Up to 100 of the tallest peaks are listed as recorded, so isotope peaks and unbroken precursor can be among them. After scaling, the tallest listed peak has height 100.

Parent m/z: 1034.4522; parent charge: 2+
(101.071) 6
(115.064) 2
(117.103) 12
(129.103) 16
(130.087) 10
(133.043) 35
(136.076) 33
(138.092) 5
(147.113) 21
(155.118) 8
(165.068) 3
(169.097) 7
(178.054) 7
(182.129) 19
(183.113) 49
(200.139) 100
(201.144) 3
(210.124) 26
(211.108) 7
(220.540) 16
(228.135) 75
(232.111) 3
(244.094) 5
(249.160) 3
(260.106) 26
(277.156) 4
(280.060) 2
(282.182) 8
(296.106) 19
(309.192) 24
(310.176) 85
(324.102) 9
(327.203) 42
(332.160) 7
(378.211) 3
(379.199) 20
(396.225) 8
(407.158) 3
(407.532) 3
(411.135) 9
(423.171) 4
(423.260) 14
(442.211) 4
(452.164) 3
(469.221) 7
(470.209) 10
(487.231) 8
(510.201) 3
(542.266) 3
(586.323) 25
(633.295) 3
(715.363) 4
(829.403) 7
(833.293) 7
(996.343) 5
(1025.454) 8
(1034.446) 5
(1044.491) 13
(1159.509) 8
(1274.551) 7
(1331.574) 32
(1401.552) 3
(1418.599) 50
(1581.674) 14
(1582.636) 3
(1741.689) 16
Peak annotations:
101.071: a(1)
129.103: y(1)-H2O
130.087: y(1)-NH3
133.043: Imm-C(cam)
136.076: Imm-Y
147.113: y(1)
200.139: a(2)
201.144: a(2) isotope
210.124: b(2)-H2O
211.108: b(2)-NH3
228.135: b(2)
232.111: internal VC[Carbamidomethyl]-CO
244.094: internal NE
249.160: internal YI-CO
260.106: internal VC[Carbamidomethyl]
277.156: internal YI
296.106: internal C[Carbamidomethyl]Y-CO
309.192: b(3)-H2O
310.176: y(2)
324.102: internal C[Carbamidomethyl]Y
327.203: b(3)
407.158: internal NEY
411.135: internal C[Carbamidomethyl]YS
423.171: internal VC[Carbamidomethyl]Y
423.260: y(3)
469.221: b(4)-H2O
470.209: b(4)-NH3
487.231: b(4)
510.201: internal VC[Carbamidomethyl]YS
586.323: y(4)
715.363: y(5)
829.403: y(6)
1025.454: precursor-H2O++
1034.446: precursor++
1044.491: y(8)
1159.509: y(9)
1274.551: y(10)
1331.574: y(11)
1401.552: y(12)-NH3
1418.599: y(12)
1581.674: y(13)
1741.689: y(14)
ID: QVVC[Carbamidomethyl]YSGDDSQNEYIYK [high]
Calculated mass: 2066.8891 Da | Intensity explained: 79% | Cleavages seen: 14 of 16 | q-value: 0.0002

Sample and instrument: Peptides were generated by digestion with trypsin. Analysis was carried out on Orbitrap Fusion. Multiply charged fragments may be listed at their singly charged m/z, since the data were charge-deconvoluted.